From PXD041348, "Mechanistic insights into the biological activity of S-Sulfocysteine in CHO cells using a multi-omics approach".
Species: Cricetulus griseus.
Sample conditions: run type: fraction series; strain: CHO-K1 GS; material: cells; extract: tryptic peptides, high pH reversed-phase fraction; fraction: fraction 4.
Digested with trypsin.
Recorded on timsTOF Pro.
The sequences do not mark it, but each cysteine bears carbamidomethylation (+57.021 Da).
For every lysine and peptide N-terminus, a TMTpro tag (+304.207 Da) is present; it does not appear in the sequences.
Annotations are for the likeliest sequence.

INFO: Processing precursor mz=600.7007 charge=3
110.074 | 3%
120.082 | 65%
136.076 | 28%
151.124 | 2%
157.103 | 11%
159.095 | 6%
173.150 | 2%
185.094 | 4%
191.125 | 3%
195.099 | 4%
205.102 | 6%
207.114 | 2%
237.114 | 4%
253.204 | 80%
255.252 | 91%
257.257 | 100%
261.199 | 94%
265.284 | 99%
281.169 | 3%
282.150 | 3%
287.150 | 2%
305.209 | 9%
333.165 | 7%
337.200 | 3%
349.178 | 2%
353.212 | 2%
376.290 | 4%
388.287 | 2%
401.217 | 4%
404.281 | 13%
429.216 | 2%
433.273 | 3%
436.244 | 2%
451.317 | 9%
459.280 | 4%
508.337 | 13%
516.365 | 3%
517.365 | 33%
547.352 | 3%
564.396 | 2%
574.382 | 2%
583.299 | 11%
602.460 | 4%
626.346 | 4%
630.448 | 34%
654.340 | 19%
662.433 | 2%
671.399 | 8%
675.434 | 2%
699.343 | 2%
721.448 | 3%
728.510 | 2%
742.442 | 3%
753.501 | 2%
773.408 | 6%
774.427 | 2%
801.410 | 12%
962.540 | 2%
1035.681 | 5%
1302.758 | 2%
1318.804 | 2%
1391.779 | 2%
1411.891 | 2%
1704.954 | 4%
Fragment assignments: [(451.317, "y1"), (508.337, "y2"), (671.399, "y3"), (742.442, "y4"), (404.281, "b1"), (517.365, "b2"), (630.448, "b3"), (376.290, "a1"), (602.460, "a3"), (120.082, "imm. F"), (136.076, "imm. Y")]
Putative peptide: VIIPPSFAYGK
Confidence in the match: 0.99
Close rivals: none
Elemental formula: C75[13C]14H140N14[15N]4O20
Calculated mass: 1799.0842 Da
Bonds covered: 7 of 10
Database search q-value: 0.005
Measured neutral mass: 1799.080 Da
Residues whose order the peaks leave open: P4-F7